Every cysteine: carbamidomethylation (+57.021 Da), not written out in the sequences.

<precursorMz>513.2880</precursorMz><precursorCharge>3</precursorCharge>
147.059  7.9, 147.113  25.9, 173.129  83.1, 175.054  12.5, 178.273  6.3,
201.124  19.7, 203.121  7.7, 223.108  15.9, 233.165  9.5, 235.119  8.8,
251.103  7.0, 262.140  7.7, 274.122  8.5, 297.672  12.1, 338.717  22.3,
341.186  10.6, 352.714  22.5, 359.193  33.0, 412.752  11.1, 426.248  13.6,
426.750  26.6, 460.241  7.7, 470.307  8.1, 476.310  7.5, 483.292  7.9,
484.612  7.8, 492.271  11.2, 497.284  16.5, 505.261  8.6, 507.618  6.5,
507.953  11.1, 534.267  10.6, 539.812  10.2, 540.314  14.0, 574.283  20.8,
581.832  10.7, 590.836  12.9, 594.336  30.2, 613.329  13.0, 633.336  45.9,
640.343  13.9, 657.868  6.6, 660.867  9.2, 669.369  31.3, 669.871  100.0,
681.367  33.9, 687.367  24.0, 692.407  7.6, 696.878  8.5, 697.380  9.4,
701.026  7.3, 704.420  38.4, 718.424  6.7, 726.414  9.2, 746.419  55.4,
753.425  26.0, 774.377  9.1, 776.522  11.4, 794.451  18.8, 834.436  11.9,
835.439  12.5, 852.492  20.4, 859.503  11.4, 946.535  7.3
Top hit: SLLRPHFLNTPDK
Match confidence: 0.99
Modifications: none | Calculated monoisotopic mass: 1536.8413 Da | Mass error: +0.6 ppm | Matched intensity: 35% | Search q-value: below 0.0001 | Residues the ladder does not order: S1-L2, L3-R4, P5-H6
Peaks accounted for:
y1: 147.113
a2: 173.129
b2: 201.124
y2: 262.140
y3-H2O: 341.186
b6 2+: 352.714
y3: 359.193
b7 2+: 426.248
y4: 460.241
b4: 470.307
parent-NH3 3+: 507.618
parent-NH3 3+ iso1: 507.953
b9 2+: 539.812
y5: 574.283
y11 2+: 669.369
y6: 687.367
b6: 704.420
y7: 834.436
y7 iso1: 835.439

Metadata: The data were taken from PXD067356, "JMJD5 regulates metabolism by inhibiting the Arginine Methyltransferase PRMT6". Species in the dataset: Homo sapiens and Mus musculus. The study asks how the dioxygenase JMJD5 acts on its targets and identifies arginine hydroxylation of ISY1, which then inhibits PRMT6. These runs analyse ISY1 in the presence of wild-type or catalytically dead JMJD5, in triplicate, presumably to detect the JMJD5-dependent hydroxylation. Conditions of this sample: genotype: JMJD5 wild type. Cleaved with trypsin. Tandem mass spectra were obtained on Orbitrap Fusion Lumos by means of HCD fragmentation.